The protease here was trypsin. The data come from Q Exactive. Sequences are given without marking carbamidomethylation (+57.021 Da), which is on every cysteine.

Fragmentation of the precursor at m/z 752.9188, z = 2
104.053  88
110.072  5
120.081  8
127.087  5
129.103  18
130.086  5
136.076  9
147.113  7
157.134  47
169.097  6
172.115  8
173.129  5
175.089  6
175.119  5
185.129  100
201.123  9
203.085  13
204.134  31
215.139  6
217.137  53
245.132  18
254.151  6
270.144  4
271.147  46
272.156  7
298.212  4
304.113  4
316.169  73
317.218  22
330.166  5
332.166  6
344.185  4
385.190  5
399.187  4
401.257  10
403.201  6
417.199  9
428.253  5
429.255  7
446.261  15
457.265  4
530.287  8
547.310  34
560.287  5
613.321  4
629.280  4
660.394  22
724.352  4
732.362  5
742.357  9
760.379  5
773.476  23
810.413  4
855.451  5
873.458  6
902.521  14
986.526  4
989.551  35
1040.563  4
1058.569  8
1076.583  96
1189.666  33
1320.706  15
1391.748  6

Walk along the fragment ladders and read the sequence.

For precursor m/z 752.9188 and charge 2+: neutral mass 1503.823 Da.

y ions: C-terminus first, starting mass water plus a proton (19.018):
y1 147.113: +128.095 = K
y2 204.134: +57.021 = G
y3 317.218: +113.084 = L/I
y4 446.261: +129.043 = E
y5 547.310: +101.049 = T
y6 660.394: +113.084 = L/I
y7 773.476: +113.082 = L/I
y8 902.521: +129.045 = E
y9 989.551: +87.030 = S
y10 1076.583: +87.032 = S
y11 1189.666: +113.083 = L/I
y12 1320.706: +131.040 = M
y13 1391.748: +71.042 = A
Step from the last y ion to MH+: 113.08 = L/I

b-ion series, N-terminus onward, starting at 1.007 (a proton):
b2 185.129: +184.122 = tentatively A + L/I, order unknown
b3 316.169: +131.040 = M
b4 429.255: +113.086 = L/I
b(n) 732.362: +303.107 = a stretch that the mass alone does not identify

This spectrum was matched to LAMLSSELLTELGK, which has a computed mass of 1503.822 Da. The steps do not tell L from I, so the letters chosen there are not shown by the ladders.

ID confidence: confident
Fragment annotation: 104.053: imm M, 129.103: y1-18, 130.086: y1-17, 147.113: y1, 157.134: a2, 173.129: internal LS-28, 175.089: internal AM-28, 185.129: b2, 201.123: internal LS, 203.085: internal AM, 204.134: y2, 215.139: internal LT, 217.137: internal ML-28, 245.132: internal ML, 304.113: internal SSE, 316.169: b3, 317.218: y3, 330.166: internal SEL, 332.166: internal MLS, 401.257: a4, 403.201: internal AMLS, 417.199: internal LSSE, 428.253: y4-18, 429.255: b4, 446.261: y4, 457.265: internal ELLT, 530.287: y5-17, 547.310: y5, 660.394: y6, 732.362: b7, 773.476: y7, 902.521: y8, 989.551: y9, 1058.569: y10-18, 1076.583: y10, 1189.666: y11, 1320.706: y12, 1391.748: y13